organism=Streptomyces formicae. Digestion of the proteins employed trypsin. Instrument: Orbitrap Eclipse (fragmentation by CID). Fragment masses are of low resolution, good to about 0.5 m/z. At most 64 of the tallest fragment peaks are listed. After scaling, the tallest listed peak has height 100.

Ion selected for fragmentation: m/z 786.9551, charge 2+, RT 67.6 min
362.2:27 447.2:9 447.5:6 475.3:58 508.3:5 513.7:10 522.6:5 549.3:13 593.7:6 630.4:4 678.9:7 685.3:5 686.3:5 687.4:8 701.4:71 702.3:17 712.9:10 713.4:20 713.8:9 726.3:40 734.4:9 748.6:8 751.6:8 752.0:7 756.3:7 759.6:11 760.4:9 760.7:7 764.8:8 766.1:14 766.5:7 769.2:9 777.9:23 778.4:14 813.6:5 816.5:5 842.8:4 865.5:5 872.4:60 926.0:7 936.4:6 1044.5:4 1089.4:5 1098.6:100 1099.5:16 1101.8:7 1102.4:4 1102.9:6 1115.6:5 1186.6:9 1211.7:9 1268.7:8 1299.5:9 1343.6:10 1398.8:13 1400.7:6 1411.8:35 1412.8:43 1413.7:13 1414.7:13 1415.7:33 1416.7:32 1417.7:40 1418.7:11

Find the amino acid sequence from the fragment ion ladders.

From precursor m/z 786.9551 and charge 2+, the neutral mass comes to 1571.896 Da.

With water plus a proton (19.018) as the starting point, the y ladder from the C-terminus reads:
y ion 630.4: +611.4 = an open gap
y ion 701.4: +71.0 = A
y ion 816.5: +115.1 = D
y ion 1098.6: +282.1 = an open gap
y ion 1211.7: +113.1 = L/I
The last y ion falls 361.2 short of MH+, which corresponds to G with the terminal +304.21

b series, read from the N-terminus, beginning at a proton (1.007):
b1 362.2: +361.2 = G with the terminal +304.21
b2 475.3: +113.1 = L/I
b ion 872.4: +397.1 = an open gap
b ion 1044.5: +172.1 = a gap that fits A + T, or D + G (order open)
b ion 1115.6: +71.1 = A
b ion 1186.6: +71.0 = A
b ion 1398.8: +212.2 = a gap that fits D + P, or L/I + V (order open)
Last b ion to whole peptide (MH+, less water): 156.1 = R

From b 1044.5, y 630.4 and the neutral mass: 101.0 = T

Reading, N- to C-terminus: (+304.21)-GL[gap 282.1]DATAA[gap 212.2]R (unresolved stretches are given as masses). L is written for L/I.

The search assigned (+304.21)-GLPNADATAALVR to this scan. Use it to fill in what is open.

282.1: PNA, 282.133 by calculation
212.2: LV, 212.152 by calculation
Its calculated mass is 1571.896 Da, and the precursor gives 1571.896.

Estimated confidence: 99%
Fragment matches:
y(6)	630.4
y(7)	701.4
y(8)	816.5
y(11)	1098.6
y(12)	1211.7
b(1)	362.2
b(2)	475.3
b(6)	872.4
b(8)	1044.5
b(9)	1115.6
b(10)	1186.6
b(12)	1398.8
a(2)	447.2
prec-H2O 2+	777.9
y(7) isotope	702.3
y(11) isotope	1099.5